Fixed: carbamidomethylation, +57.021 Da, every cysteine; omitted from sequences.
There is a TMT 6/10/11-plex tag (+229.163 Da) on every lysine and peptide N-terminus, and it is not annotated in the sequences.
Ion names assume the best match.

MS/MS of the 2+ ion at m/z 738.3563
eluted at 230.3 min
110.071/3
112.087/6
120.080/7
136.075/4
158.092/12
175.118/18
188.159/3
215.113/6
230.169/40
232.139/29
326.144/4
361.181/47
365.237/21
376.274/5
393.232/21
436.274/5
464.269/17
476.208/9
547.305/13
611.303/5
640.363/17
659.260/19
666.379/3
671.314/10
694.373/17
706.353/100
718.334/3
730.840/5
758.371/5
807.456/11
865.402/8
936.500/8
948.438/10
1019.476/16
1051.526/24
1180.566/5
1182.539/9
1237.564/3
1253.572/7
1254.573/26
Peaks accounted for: 112.087 -> imm. R-NH3, 120.080 -> imm. F, 136.075 -> imm. Y, 158.092 -> y(1)-NH3, 175.118 -> y(1), 215.113 -> y(2)-NH3, 230.169 -> cleaved tag, 232.139 -> y(2), 361.181 -> y(3), 365.237 -> a(1), 393.232 -> b(1), 436.274 -> a(2), 464.269 -> b(2), 476.208 -> y(4), 547.305 -> b(3)-CH4SO, 611.303 -> b(3), 694.373 -> b(4)-CH4SO, 706.353 -> prec-CH4SO++, 718.334 -> y(6), 758.371 -> b(4), 807.456 -> b(5)-CH4SO, 865.402 -> y(7), 936.500 -> b(6)-CH4SO, 948.438 -> y(8)-CH4SO, 1019.476 -> y(9)-CH4SO, 1051.526 -> b(7)-CH4SO, 1180.566 -> b(8)-CH4SO
Call: YAM(ox)FLEDEGR (prob. 0.99)
Modifications: oxidation on M3 | Precursor mass error: +1.0 ppm | Share of listed intensity explained: 80% | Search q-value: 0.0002 | Protein match: Intraflagellar transport protein 172 (IFT172, Q5DM57) | Location: 1154-1163 | Organism: Chlamydomonas reinhardtii | Measured neutral mass: 1474.698 Da | Order not shown by the fragments: L5-E6

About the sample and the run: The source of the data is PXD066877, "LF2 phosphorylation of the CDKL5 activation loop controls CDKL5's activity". The sample was prepared from Chlamydomonas reinhardtii. The sample: method: TMT 6-plex, Q Exactive Plus. Enzyme used for proteolysis: trypsin. Fragmentation | HCD.